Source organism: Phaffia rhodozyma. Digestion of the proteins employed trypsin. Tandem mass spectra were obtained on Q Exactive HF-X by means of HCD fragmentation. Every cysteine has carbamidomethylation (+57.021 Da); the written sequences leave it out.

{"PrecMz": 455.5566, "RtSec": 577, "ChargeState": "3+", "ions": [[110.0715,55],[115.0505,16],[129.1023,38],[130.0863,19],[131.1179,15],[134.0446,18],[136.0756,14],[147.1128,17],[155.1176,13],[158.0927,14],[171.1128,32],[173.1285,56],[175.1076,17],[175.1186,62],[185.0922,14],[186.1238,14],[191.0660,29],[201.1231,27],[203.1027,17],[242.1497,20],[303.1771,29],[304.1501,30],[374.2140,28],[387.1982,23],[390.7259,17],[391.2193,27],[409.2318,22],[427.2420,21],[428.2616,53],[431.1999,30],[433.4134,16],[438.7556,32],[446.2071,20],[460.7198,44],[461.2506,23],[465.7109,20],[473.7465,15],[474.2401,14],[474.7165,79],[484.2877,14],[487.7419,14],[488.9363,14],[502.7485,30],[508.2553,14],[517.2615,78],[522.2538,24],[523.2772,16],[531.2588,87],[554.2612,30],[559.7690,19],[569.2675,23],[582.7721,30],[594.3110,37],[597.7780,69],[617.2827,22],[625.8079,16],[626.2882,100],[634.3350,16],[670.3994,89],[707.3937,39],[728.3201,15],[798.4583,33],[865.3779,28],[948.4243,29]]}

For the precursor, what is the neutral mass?
Using (m/z − 1.00728) × 3, the mass is 1363.648 Da.

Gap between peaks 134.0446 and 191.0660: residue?
Difference 57.0214, in line with glycine (G) (residue mass 57.0215).

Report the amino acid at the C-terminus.
Aspartate (D).

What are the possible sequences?
LSGK[GG]HETGHIGD
Estimated probability: 99%
Also possible: none

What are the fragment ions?
ion	m/z
y11 2+	626.2882
b9 2+	531.2588
a2	173.1285
imm. H	110.0715
y9 2+	554.2612
y3	304.1501
y10 2+	582.7721
y2	191.0660
y8	865.3779
b2	201.1231
b9-H2O 2+	522.2538
internal SGK[GG]	387.1982
y11-H2O 2+	617.2827
y1	134.0446
y7	728.3201

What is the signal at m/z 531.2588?
That peak, m/z 531.2588, is b9 2+: the first 9 residues (LSGKHETGH), charge 2+.

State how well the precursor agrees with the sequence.
theoretical_mz=455.5566; error=-0.1 ppm.

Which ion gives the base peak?
Peak m/z 626.2882 -> y11 2+: the last 11 residues (SGKHETGHIGD), charge 2+.